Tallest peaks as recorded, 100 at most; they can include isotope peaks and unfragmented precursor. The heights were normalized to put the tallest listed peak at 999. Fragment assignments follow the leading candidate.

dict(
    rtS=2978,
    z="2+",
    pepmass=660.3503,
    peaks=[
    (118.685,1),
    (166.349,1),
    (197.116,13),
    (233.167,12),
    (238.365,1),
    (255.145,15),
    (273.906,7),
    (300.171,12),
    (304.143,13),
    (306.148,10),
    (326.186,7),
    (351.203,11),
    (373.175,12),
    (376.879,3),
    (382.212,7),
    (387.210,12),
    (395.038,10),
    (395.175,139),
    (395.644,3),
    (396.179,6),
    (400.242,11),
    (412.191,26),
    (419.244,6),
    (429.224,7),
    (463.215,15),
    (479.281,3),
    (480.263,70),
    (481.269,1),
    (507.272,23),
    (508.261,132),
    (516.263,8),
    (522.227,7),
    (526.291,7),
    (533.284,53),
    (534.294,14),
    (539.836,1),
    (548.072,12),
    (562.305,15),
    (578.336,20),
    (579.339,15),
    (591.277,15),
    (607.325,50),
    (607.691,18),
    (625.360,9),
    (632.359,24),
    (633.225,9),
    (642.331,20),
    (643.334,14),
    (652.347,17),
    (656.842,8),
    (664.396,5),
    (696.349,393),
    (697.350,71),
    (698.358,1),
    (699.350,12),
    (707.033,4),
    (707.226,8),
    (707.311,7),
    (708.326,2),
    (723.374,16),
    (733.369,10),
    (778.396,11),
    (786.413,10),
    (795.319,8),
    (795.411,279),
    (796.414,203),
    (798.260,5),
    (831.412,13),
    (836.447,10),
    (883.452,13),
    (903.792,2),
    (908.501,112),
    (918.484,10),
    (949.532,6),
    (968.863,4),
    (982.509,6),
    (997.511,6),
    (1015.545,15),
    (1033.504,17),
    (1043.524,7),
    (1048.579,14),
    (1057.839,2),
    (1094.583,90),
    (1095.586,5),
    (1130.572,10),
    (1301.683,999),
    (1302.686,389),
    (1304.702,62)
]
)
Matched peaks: 419.244 y3+, 533.284 y4+, 696.349 y5+, 795.411 y6+, 908.501 y7+, 1094.583 y8+, 412.191 b3+, 516.263 y4-NH3+, 778.396 y6-NH3+, 395.175 b3-NH3+, 507.272 b4-H2O+, 508.261 b4-NH3+, 607.325 b5-NH3+, 883.452 b7-H2O+, 997.511 b8-NH3+, 300.171 internal WL, 562.305 internal WLVY, 396.179 b3-NH3+ isotope, 697.350 y5+ isotope, 698.358 y5+ 2nd isotope, 796.414 y6+ isotope, 1095.586 y8+ isotope
Top candidate: QPWLVYNLMR - 0.99
Mods: none | Molecular formula: C62H94N16O14S | Theoretical neutral mass: 1318.6856 Da | Share of listed intensity explained: 44% | Residues whose order the peaks leave open: Q1-P2, L8-R10

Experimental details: The sample was obtained from Flavobacterium johnsoniae. Cleavage enzyme: trypsin. Instrument | timsTOF Pro.